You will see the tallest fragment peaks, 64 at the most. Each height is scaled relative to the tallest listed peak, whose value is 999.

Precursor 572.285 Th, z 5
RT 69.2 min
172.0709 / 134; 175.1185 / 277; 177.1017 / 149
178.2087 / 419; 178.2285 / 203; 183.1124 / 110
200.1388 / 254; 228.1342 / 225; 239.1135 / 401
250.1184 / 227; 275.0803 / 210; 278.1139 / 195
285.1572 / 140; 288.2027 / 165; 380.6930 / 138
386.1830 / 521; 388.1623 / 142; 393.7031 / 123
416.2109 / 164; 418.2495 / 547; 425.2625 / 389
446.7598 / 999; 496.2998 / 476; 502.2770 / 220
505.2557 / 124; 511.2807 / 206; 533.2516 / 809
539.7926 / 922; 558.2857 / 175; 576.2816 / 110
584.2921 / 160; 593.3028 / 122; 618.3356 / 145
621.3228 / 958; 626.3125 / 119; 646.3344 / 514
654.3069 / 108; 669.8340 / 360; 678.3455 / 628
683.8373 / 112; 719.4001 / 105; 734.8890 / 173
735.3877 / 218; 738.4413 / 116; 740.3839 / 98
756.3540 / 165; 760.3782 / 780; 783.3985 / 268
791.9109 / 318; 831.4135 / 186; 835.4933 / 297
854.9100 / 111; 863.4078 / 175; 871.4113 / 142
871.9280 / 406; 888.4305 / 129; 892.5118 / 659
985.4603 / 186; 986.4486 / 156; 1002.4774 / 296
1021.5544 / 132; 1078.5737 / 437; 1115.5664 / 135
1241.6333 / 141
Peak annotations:
  175.1185 y1
  288.2027 y2
  425.2625 y3
  496.2998 y4
  738.4413 y5
  835.4933 y6
  418.2495 y6++
  892.5118 y7
  446.7598 y7++
  1021.5544 y8
  511.2807 y8++
  1078.5737 y9
  539.7926 y9++
  1241.6333 y10
  621.3228 y10++
  678.3455 y11++
  734.8890 y12++
  791.9109 y13++
  871.9280 y14++
  239.1135 b2
  386.1830 b3
  533.2516 b4
  646.3344 b5
  760.3782 b6
  380.6930 b6++
  831.4135 b7
  416.2109 b7++
  888.4305 b8
  1002.4774 b9
  1115.5664 b10
  558.2857 b10++
  502.2770 y8-H2O++
  669.8340 y11-NH3++
  783.3985 y13-NH3++
  863.4078 y14-NH3++
  871.4113 b8-NH3
  985.4603 b9-NH3
  505.2557 a4
  618.3356 a5
  172.0709 int GN
  200.1388 int LN-CO
  228.1342 int LN
  250.1184 int NY-CO
  275.0803 int C[Carbamidomethyl]N
  278.1139 int NY
  285.1572 int GNL
  388.1623 int NLC[Carbamidomethyl]
  735.3877 y12++ isotope
Peptide: THFFLNAGNLC[Carbamidomethyl]NLNYGEGPK[GG]AHIR 0.99
Matched intensity: 87%; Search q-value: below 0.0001; Protein match: Sorting and assembly machinery component 50 homolog (SAMM50, Q9Y512); Protein positions: 393-416; Protein's organism: Homo sapiens; Measured neutral mass: 2856.389 Da; Order taken from the database: T1-H2

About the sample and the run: The sample derives from Homo sapiens. Sample details: strain: HEK293T; material: cells; genotype: mysterin RING finger mutant (H4014N) overexpression; extract: K-ε-GG ubiquitin remnant peptide enrichment. Peptides were generated by digestion with trypsin. Spectra were acquired by HCD fragmentation; the instrument was Orbitrap Fusion Lumos.